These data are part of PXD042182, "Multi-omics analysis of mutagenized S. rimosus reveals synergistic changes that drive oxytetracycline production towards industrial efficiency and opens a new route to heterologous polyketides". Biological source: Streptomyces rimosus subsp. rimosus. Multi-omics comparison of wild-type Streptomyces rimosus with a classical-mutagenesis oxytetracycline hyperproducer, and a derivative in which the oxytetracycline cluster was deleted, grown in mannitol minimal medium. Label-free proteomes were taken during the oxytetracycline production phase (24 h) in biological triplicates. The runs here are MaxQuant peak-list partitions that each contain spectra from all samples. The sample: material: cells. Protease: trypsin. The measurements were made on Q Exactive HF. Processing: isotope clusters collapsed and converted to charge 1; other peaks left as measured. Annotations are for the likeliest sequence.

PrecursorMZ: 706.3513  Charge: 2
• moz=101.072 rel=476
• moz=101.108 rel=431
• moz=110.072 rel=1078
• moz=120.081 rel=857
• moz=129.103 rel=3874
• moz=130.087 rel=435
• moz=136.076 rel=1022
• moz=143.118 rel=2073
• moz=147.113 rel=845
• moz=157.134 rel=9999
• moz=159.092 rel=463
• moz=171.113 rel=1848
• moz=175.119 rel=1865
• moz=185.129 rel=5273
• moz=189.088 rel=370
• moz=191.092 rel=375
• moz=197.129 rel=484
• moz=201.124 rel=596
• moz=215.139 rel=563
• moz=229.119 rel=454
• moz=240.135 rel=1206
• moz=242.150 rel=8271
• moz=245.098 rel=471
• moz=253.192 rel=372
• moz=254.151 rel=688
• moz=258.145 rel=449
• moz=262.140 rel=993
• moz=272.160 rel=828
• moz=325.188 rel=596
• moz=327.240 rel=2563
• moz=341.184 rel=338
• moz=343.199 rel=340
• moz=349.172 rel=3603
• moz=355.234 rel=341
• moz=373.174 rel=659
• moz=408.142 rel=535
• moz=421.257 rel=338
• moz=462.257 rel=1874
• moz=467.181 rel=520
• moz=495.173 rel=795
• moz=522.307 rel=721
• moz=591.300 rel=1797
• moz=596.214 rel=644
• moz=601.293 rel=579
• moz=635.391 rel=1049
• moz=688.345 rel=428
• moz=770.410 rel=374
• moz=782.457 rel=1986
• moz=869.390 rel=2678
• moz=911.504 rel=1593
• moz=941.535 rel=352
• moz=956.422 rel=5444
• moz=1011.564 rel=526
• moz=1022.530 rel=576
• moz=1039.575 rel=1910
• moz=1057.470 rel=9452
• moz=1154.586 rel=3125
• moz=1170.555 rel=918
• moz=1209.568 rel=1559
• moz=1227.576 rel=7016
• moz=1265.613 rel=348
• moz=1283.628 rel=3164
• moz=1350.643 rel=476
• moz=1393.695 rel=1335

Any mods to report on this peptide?
None.

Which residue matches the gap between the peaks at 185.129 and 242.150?
The gap is 57.021, which matches glycine (G), residue mass 57.021.

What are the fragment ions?
157.134,a2
1057.470,y9
242.150,b3
1227.576,y11
956.422,y8
185.129,b2
129.103,y1-H2O
349.172,y3
869.390,y7
327.240,a4
143.118,internal LG-CO
462.257,y4
171.113,internal LG
591.300,y5
1209.568,y11-H2O
136.076,imm. Y
262.140,y2
1170.555,y10
147.113,y1
272.160,internal GLT
495.173,internal SYDE
254.151,internal GLT-H2O
201.124,internal IS
215.139,internal LT
408.142,internal YDE
467.181,internal TSYD
197.129,internal LT-H2O
130.087,y1-NH3
101.108,imm. K
189.088,internal TS
355.234,b4

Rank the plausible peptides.
ALGLTSYDEISDK
Confidence in the match: high
Competing matches: nothing close

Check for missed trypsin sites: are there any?
It has none.